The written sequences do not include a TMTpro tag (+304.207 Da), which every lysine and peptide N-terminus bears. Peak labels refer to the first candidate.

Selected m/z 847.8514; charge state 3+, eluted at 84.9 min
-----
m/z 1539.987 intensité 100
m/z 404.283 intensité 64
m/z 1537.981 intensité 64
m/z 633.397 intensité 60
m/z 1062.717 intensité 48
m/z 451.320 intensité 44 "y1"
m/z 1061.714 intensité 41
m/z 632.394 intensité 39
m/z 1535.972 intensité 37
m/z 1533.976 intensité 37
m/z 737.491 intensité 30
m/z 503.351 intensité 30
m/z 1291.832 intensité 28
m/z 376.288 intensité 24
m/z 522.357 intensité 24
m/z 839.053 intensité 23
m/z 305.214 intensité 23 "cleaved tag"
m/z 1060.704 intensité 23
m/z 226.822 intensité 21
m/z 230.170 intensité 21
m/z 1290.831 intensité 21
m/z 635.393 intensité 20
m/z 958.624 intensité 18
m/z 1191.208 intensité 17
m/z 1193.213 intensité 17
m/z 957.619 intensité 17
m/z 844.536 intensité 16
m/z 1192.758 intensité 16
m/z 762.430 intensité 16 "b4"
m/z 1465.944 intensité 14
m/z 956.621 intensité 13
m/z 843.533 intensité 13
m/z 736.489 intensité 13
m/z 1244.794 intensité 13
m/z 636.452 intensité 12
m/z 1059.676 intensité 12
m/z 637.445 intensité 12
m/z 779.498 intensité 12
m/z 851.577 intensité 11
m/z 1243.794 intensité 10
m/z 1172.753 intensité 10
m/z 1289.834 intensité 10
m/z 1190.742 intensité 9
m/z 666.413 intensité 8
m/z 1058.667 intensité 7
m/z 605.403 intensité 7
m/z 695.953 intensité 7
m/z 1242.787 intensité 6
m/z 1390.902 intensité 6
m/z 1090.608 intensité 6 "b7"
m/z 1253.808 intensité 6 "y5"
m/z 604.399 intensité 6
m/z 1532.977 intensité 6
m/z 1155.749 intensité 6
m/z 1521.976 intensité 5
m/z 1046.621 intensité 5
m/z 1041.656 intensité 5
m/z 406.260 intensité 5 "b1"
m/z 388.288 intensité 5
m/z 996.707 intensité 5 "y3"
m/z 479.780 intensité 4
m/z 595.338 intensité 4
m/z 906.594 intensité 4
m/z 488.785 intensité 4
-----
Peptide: TIDQITNVVEQIKK
Conf.: 0.90
Modifications: only the fixed ones | Cleavages seen: 6 of 13 | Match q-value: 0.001 | Protein's organism: Bdellovibrio bacteriovorus | Residues whose order the peaks leave open: I2-Q4, I5-N7, E10-Q11, I12-K13

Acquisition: In terms of species, the sample is from Bdellovibrio bacteriovorus HD100. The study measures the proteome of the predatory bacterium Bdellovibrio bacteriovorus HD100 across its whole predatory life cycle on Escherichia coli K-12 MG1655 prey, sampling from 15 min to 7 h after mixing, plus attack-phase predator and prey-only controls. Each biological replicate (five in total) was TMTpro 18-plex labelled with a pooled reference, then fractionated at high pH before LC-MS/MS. Sample conditions: strain: HD100 and K-12 MG1655; material: cell pellet; genotype: wild type; medium: Ca/HEPES buffer. The peptides come from proteins digested with trypsin. Instrument = Orbitrap Fusion Lumos.